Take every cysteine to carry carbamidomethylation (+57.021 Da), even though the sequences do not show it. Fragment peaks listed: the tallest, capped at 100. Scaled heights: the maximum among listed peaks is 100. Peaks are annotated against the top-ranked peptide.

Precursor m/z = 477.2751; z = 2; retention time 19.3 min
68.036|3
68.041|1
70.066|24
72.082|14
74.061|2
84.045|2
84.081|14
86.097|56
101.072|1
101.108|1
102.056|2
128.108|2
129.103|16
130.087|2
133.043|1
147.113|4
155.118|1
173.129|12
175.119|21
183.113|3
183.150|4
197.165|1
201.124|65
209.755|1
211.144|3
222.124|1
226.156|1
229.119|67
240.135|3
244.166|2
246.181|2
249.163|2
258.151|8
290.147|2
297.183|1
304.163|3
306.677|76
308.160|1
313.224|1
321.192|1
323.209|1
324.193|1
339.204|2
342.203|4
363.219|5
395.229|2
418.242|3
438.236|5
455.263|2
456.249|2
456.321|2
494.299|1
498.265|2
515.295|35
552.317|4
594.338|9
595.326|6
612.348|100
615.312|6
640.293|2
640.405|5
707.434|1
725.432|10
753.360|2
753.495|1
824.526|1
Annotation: 175.119: y1; 290.147: y2; 418.242: y3; 515.295: y4; 258.151: y4 2+; 612.348: y5; 306.677: y5 2+; 725.432: y6; 363.219: y6 2+; 229.119: b2; 342.203: b3; 498.265: y4-NH3; 594.338: y5-H2O; 595.326: y5-NH3; 324.193: b3-H2O; 201.124: a2; 183.150: int LP-CO; 211.144: int LP; 226.156: int PK; 323.209: int PPK; 438.236: int PPKD; 70.066: imm. P; 84.081: imm. K-NH3; 86.097: imm. L/I; 101.108: imm. K
Likeliest peptide: DLLPPKDR, confident, 99%
Modifications: none | Elemental formula: C42H72N12O13 | Calculated mass: 952.5342 Da | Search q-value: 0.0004

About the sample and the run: The sample analysed here came from Ursus arctos arctos. Sample conditions: material: blood plasma (EDTA); extract: 50K MWCO filter permeate. The digestion used trypsin. Fragmentation by HCD; spectra measured on Q Exactive HF.